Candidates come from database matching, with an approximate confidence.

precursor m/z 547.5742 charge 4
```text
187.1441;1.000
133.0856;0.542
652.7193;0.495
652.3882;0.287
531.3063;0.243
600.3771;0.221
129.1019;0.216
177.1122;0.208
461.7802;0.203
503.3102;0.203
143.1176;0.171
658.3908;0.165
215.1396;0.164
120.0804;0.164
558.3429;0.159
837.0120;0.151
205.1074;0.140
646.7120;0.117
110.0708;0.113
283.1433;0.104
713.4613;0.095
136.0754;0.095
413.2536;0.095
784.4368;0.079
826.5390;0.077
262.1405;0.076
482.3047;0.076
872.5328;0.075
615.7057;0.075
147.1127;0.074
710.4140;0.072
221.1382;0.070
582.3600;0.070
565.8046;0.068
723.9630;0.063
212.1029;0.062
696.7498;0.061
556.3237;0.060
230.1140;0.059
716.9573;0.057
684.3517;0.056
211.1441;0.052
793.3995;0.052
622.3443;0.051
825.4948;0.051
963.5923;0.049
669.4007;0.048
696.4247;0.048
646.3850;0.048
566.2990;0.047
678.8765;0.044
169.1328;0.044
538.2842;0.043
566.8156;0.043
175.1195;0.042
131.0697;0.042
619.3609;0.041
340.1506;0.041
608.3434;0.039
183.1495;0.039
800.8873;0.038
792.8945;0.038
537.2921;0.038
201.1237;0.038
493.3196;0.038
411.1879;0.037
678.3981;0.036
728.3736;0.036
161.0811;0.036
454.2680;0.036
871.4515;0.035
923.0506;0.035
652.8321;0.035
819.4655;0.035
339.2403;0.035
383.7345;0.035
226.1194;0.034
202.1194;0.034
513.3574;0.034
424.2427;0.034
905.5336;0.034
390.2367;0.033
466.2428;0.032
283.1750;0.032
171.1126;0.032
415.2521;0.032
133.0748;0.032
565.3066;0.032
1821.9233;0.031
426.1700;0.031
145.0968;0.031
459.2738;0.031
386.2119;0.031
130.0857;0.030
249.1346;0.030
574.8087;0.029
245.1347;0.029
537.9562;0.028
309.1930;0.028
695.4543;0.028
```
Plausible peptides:
- TLQTAPEKELIHLLPIKDK (prob. 99%)
PTMs: none
Monoisotopic mass: 2186.2675 Da
Matched intensity: 39%
Cleavages seen: 13 of 18
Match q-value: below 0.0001
Source protein: Nucleolar complex protein 3 homolog (NOC3L, Q8WTT2)
Protein positions: 140-158
Organism: Homo sapiens
Stretches of unproven order: T1-L2, P6-E7, K8-I11
Labelled peaks: {"147.1127": "y1", "262.1405": "y2", "390.2367": "y3", "503.3102": "y4", "600.3771": "y5", "713.4613": "y6", "826.5390": "y7", "963.5923": "y8", "482.3047": "y8++", "723.9630": "y12++", "837.0120": "y14++", "558.3429": "y14+++", "872.5328": "y15++", "923.0506": "y16++", "615.7057": "y16+++", "658.3908": "y17+++", "215.1396": "b2", "129.1019": "y1-H2O", "130.0857": "y1-NH3", "582.3600": "y5-H2O", "695.4543": "y6-H2O", "696.4247": "y6-NH3", "187.1441": "a2", "339.2403": "internal PIK", "454.2680": "internal PIKD", "710.4140": "internal PEKELI", "110.0708": "imm(H)"}

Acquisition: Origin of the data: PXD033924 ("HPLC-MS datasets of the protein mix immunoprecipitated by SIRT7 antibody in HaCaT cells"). Sample from Homo sapiens. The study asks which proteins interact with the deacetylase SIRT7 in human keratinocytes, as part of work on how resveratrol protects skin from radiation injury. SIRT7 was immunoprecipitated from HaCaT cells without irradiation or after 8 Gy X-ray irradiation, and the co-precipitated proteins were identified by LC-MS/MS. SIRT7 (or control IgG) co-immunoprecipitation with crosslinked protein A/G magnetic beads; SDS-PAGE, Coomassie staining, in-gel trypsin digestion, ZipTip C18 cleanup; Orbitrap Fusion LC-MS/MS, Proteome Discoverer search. Conditions of this sample: strain: HaCaT; material: keratinocyte cell lysate; medium: DMEM with 10% fetal bovine serum. Proteins were subjected to digestion with trypsin. Fragmentation was carried out by HCD, with Orbitrap Fusion as the instrument.